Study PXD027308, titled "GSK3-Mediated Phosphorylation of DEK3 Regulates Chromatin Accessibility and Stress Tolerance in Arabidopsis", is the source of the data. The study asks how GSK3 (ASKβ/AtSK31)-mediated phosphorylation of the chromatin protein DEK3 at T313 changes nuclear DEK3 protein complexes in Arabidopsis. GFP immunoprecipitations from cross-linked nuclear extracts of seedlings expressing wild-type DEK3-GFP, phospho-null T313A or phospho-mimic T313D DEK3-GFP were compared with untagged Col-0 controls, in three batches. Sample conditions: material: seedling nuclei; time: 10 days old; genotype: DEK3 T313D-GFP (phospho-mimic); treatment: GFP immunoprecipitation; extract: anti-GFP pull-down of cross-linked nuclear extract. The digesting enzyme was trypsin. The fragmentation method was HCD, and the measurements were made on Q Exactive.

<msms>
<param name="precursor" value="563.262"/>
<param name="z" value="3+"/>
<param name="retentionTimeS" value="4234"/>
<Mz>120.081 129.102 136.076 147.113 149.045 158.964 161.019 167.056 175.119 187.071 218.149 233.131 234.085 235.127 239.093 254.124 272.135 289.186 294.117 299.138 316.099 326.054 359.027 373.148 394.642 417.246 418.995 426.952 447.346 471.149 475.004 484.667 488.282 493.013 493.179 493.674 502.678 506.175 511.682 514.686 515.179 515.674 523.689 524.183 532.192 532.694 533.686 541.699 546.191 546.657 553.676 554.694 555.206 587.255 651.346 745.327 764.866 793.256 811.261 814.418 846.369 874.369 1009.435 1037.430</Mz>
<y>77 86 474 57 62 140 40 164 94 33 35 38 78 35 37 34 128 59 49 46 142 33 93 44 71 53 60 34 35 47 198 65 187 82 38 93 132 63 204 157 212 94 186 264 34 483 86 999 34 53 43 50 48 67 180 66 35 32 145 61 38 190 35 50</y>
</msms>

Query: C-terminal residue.
Lysine, written K.

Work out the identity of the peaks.
- 147.113: y1
- 218.149: y2
- 289.186: y3
- 417.246: y4
- 488.282: y5
- 651.346: y6
- 587.255: b4
- 745.327: b6
- 874.369: b7
- 1037.430: b8
- 129.102: y1-H2O
- 846.369: a7
- 1009.435: a8
- 136.076: Imm-Y

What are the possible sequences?
  WREDTGEYYAQAAK [very high, 99%]

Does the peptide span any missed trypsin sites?
After R2; 1 in total.

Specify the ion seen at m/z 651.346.
The signal at m/z 651.346 is annotated y6: the last 6 residues (YAQAAK), charge 1+.